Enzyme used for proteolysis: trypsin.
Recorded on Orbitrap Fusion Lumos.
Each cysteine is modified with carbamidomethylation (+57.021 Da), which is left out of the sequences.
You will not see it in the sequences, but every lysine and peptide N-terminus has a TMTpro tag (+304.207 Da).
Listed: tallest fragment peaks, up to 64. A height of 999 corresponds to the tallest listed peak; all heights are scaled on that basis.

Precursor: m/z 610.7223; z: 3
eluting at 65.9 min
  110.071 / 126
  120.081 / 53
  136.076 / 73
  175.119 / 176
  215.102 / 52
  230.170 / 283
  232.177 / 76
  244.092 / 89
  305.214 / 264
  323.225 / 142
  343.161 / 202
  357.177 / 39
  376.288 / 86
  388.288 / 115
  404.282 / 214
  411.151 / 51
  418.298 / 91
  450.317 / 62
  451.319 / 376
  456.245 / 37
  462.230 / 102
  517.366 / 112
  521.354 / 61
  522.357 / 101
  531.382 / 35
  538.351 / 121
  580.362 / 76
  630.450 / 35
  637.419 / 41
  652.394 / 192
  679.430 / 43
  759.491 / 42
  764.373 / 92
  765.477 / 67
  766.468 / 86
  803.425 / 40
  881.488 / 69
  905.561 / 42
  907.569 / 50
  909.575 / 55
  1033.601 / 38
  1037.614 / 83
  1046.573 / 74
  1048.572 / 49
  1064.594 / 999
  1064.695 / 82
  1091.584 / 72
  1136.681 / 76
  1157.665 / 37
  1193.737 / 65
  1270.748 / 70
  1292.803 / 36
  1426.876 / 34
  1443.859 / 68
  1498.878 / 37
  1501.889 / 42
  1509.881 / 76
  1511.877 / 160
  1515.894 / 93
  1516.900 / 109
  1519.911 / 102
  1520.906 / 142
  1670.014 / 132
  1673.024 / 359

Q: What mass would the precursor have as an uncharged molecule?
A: 1829.145 Da, i.e. (m/z − 1.00728) × 3.

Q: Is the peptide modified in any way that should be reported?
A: No reportable modification.

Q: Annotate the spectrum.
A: 451.32 y1, 538.35 y2, 637.42 y3, 766.47 y4, 881.49 y5, 1426.88 y7, 404.28 b1, 517.37 b2, 1064.70 b4, 1193.74 b5, 1292.80 b6, 376.29 a1, 305.21 tag ion

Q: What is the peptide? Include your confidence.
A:
* VLKDEVSK	confident

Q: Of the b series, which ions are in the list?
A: b1, b2, b4, b5 and b6.

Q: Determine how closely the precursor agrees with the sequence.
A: The expected m/z is 610.7221, making the error +0.4 ppm.

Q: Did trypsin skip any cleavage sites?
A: The chain stayed uncut after K3, which makes 1.